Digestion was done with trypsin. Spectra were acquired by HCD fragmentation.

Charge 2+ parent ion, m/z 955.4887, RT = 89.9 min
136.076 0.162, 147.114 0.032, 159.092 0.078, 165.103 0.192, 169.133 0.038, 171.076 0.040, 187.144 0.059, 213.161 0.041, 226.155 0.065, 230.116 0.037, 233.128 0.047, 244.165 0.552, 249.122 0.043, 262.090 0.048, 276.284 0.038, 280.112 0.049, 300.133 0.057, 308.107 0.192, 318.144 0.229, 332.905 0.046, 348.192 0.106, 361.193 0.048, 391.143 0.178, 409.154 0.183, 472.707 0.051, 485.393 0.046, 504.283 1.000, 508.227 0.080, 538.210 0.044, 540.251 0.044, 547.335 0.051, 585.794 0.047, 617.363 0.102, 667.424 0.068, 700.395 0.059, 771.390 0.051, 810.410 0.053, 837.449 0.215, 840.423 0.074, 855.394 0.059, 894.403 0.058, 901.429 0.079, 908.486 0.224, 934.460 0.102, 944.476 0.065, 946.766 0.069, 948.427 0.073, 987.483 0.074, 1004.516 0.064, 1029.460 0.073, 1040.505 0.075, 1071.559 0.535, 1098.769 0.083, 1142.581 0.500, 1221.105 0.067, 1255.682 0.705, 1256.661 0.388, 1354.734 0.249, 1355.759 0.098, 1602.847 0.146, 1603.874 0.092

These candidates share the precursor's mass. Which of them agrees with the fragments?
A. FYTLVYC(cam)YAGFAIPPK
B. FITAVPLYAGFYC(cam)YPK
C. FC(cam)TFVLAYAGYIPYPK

C

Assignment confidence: fairly confident, 90%
Interpreted peaks:
y(4)	504.283
y(11)	1255.682
y(2)	244.165
y(9)	1071.559
y(10)	1142.581
y(12)	1354.734
y(8)	908.486
y(7)	837.449
b(2)	308.107
b(3)	409.154
b(3)-H2O	391.143
immonium Y	136.076
y(14)	1602.847
internal-TFV	348.192
y(5)	617.363
y(2)-H2O	226.155
a(2)	280.112
b(4)-H2O	538.210
internal-TF	249.122
internal-VL	213.161
y(1)	147.114